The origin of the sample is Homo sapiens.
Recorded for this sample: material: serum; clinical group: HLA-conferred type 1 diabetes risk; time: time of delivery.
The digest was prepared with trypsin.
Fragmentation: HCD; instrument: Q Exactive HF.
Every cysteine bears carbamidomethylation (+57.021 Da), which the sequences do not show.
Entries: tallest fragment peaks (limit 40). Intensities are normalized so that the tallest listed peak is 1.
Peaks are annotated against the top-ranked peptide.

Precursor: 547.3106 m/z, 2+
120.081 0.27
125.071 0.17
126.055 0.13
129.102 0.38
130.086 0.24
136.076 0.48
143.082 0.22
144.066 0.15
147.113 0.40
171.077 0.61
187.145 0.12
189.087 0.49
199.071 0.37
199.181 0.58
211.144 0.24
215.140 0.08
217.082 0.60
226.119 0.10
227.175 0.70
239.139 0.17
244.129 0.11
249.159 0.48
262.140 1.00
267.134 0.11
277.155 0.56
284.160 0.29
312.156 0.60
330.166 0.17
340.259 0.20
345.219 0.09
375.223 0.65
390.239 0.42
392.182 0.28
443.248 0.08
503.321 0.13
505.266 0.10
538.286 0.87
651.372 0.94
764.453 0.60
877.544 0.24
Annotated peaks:
y1+	147.113
y2+	262.140
y3+	375.223
y4+	538.286
y5+	651.372
y6+	764.453
y7+	877.544
b2+	217.082
b3+	330.166
b4+	443.248
y1-H2O+	129.102
y1-NH3+	130.086
y2-H2O+	244.129
b2-H2O+	199.071
b3-H2O+	312.156
a2+	189.087
internal-TL-CO	187.145
internal-LI-CO	199.181
internal-TL	215.140
internal-LI	227.175
internal-IY-CO	249.159
internal-IY	277.155
internal-LII	340.259
internal-IIY	390.239
internal-YLD	392.182
internal-LIIY	503.321
internal-IYLD	505.266
imm Y	136.076
Best candidate: N[+0.9840]TLIIYLDK
Match confidence: confident, 98%
PTMs: deamidation on N1 | Theoretical neutral mass: 1092.6067 Da | Precursor mass error: -0.0 ppm | Matched intensity: 82% | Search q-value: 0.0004